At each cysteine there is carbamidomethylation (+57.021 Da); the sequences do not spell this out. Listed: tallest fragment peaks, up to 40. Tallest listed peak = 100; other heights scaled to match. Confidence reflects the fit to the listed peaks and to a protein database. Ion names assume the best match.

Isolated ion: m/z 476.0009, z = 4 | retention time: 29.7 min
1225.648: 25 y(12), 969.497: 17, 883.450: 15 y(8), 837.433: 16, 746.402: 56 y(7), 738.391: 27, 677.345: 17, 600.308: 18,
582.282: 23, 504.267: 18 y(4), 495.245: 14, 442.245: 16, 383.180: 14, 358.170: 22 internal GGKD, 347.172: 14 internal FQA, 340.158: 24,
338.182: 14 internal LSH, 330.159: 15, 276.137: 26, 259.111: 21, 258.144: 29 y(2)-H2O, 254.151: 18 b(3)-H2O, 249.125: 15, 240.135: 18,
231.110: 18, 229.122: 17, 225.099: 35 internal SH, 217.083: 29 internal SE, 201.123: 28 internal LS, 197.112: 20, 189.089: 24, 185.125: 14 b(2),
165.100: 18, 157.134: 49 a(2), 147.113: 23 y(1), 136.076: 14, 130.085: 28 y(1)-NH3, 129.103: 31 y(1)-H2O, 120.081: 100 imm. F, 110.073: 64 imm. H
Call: ALSEFQAALSHGGKDLEK
Reliability: 0.90
Mods: none; Chemical formula: C83H133N23O28; Error: +2.9 ppm; Intensity explained: 61%; Protein match: Peptidase M60 domain-containing protein (LOC100358347, G1SGS0); Neutral mass: 1899.974 Da; Order not fixed by the main ion series: A1-L2, S3-Q6, A7-S10, G12-K14, D15-E17

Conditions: Sample source (organism): Oryctolagus cuniculus cuniculus. Sample details: strain: paternal line R; material: spermatozoa. The protease here was trypsin. Run on TripleTOF 5600.